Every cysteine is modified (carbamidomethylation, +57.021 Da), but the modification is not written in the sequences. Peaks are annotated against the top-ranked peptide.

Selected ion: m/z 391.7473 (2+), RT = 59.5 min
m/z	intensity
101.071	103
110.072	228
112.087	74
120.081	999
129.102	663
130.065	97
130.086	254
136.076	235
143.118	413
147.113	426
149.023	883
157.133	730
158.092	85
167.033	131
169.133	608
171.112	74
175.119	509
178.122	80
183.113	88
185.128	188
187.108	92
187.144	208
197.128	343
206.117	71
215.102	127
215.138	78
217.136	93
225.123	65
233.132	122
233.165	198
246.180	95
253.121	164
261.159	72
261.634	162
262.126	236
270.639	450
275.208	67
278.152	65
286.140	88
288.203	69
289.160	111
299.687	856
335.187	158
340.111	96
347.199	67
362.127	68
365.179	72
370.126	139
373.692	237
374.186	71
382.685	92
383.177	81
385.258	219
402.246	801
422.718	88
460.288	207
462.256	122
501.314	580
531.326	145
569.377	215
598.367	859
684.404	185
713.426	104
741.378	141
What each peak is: 175.119 y1+ | 289.160 y2+ | 402.246 y3+ | 501.314 y4+ | 598.367 y5+ | 299.687 y5++ | 185.128 b2+ | 158.092 y1-NH3+ | 157.133 a2+ | 112.087 R-NH3 immonium
What it could be:
1. AIPVINR - 98%
Modifications: none; Formula: C35H63N11O9; Calculated mass: 781.4810 Da; Precursor error: -1.2 ppm; Explained intensity: 31%; Bond coverage: 5 of 6; Measured neutral mass: 781.480 Da

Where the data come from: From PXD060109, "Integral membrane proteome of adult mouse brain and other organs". The sample derives from Mus musculus. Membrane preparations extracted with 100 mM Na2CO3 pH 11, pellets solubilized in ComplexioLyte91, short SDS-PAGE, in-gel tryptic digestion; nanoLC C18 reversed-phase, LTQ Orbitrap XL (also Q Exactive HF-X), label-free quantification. The digest was prepared with trypsin.